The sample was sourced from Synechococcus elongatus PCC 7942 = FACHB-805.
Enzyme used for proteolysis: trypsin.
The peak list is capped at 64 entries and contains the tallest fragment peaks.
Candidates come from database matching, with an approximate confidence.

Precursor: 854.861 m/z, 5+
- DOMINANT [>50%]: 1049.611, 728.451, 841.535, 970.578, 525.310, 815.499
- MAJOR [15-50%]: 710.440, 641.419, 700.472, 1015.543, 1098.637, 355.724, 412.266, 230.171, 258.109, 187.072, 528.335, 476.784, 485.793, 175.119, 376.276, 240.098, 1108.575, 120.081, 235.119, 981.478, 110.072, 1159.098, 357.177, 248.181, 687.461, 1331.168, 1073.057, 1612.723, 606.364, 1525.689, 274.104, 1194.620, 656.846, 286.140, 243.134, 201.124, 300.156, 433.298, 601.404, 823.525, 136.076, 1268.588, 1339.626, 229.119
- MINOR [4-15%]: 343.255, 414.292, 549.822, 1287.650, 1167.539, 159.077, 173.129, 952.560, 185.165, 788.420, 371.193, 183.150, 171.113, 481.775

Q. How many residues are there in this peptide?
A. Residue count: 38.

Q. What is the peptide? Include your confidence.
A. [+229.1629]-LANLSLEQLDAVLSGEATADGQGRPLEQDPHDVLLSLR
Conf.: 99%

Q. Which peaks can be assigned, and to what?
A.
110.072 imm. H
159.077 int(DA-CO)
171.113 int(AV)
173.129 int(LS-CO)
175.119 y1
187.072 int(DA)
201.124 int(LS)
229.119 int(LD)
230.171 intact tag
235.119 int(PH)
240.098 int(EQ-H2O)
243.134 int(LE)
258.109 int(EQ)
274.104 int(SGE)
286.140 int(DAV)
300.156 int(LDA)
343.255 b1
357.177 int(QLD)
371.193 int(LEQ)
414.292 b2
476.784 y8^2
525.310 y9^2
528.335 b3
601.404 y5
641.419 b4
700.472 y6
710.440 b5-H2O
728.451 b5
815.499 y7
823.525 b6-H2O
841.535 b6
952.560 y8
970.578 b7
1015.543 y18^2
1049.611 y9
1073.057 y19^2
1098.637 b8
1108.575 y20^2
1159.098 y21^2
1194.620 y22^2
1287.650 y24^2
1331.168 y25^2

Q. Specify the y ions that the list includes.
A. y1, y5, y6, y7, y8, y9, y18, y19, y20, y21, y22, y24 and y25.